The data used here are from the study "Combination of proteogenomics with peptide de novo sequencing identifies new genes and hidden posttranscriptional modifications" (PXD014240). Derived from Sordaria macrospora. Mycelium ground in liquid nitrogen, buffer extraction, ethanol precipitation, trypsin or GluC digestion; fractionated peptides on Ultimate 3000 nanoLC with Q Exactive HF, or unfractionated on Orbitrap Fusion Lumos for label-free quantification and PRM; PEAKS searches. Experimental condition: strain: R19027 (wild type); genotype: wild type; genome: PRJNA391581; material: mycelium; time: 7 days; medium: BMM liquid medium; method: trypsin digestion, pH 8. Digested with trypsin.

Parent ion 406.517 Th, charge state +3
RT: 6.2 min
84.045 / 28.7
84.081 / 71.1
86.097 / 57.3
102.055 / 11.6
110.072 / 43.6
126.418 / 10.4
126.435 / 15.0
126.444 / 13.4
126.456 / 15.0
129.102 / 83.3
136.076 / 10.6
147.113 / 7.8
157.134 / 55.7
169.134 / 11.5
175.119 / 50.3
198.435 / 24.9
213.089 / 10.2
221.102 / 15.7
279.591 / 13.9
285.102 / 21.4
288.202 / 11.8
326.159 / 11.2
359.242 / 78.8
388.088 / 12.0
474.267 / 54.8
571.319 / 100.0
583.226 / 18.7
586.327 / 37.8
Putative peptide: HM[Oxidation]M[Oxidation]TNPDAIR [very high, 99%]
PTMs: oxidation on M2 and oxidation on M3
Formula: C48H80N16O17S2
Matched intensity: 50%
Bonds covered: 6 of 9
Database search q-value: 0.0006
From protein: Deubiquitination-protection protein dph1 (SMACR_00410, A0A8S8ZWH7)
Species: Sordaria macrospora
Neutral mass: 1216.529 Da
Identified fragments:
84.045 / 28.7 unknown
84.081 / 71.1 unknown
86.097 / 57.3 Imm-L/I
102.055 / 11.6 unknown
110.072 / 43.6 Imm-H
126.418 / 10.4 unknown
126.435 / 15.0 unknown
126.444 / 13.4 unknown
126.456 / 15.0 unknown
129.102 / 83.3 unknown
136.076 / 10.6 unknown
147.113 / 7.8 unknown
157.134 / 55.7 unknown
169.134 / 11.5 unknown
175.119 / 50.3 y1
198.435 / 24.9 unknown
213.089 / 10.2 int PD
221.102 / 15.7 b2-CH4SO
279.591 / 13.9 unknown
285.102 / 21.4 b2
288.202 / 11.8 y2
326.159 / 11.2 unknown
359.242 / 78.8 y3
388.088 / 12.0 unknown
474.267 / 54.8 y4
571.319 / 100.0 y5
583.226 / 18.7 unknown
586.327 / 37.8 unknown